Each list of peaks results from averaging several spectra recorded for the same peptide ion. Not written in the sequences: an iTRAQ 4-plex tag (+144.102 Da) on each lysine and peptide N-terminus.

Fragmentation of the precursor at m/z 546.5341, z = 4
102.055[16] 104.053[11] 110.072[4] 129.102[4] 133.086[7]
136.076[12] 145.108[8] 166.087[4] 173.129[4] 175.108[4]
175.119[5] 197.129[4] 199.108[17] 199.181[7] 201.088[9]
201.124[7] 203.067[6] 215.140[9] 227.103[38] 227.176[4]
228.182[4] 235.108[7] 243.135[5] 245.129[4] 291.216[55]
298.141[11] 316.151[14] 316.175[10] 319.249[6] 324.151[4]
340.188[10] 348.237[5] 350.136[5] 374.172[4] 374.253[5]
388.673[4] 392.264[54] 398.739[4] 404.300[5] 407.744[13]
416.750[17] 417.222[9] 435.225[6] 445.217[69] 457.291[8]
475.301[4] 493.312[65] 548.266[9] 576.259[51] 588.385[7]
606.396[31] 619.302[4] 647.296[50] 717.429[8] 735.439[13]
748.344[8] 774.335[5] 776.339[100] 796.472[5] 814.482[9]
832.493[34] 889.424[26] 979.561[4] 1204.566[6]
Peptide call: GNEMAEILSDFPELTTK (prob. 0.99)
Mods: only the fixed ones; Molecular formula: C90[13C]6H155N21[15N]2O32S; Monoisotopic mass: 2182.1071 Da; Bonds covered: 13 of 16; Protein match: V-type proton ATPase catalytic subunit A (vapA, Q76NM6); Residues: 275-291; Organism: Plasmodium falciparum
What each peak is: 102.055 = E immonium, 104.053 = M immonium, 145.108 = cleaved tag, 173.129 = internal LS-CO, 197.129 = internal LT-H2O, 199.108 = internal PE-CO, 199.181 = internal IL-CO, 201.088 = internal AE, 201.124 = internal LS, 203.067 = internal SD, 215.140 = internal LT, 227.103 = internal PE, 227.176 = internal IL, 243.135 = internal EI, 245.129 = internal FP, 291.216 = y1+, 298.141 = internal LSD-H2O, 316.151 = internal LSD, 316.175 = b2+, 340.188 = internal PEL, 350.136 = internal SDF, 374.172 = internal FPE, 374.253 = y2-H2O+, 392.264 = y2+, 407.744 = y6-H2O++, 416.750 = y6++, 417.222 = a3+, 445.217 = b3+, 475.301 = y3-H2O+, 493.312 = y3+, 548.266 = a4+, 576.259 = b4+, 588.385 = y4-H2O+, 606.396 = y4+, 619.302 = a5+, 647.296 = b5+, 717.429 = y5-H2O+, 735.439 = y5+, 748.344 = a6+, 776.339 = b6+, 814.482 = y6-H2O+, 832.493 = y6+, 889.424 = b7+, 979.561 = y7+, 1204.566 = b10+

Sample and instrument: The sample derives from Plasmodium falciparum. The experiment used HCD for fragmentation.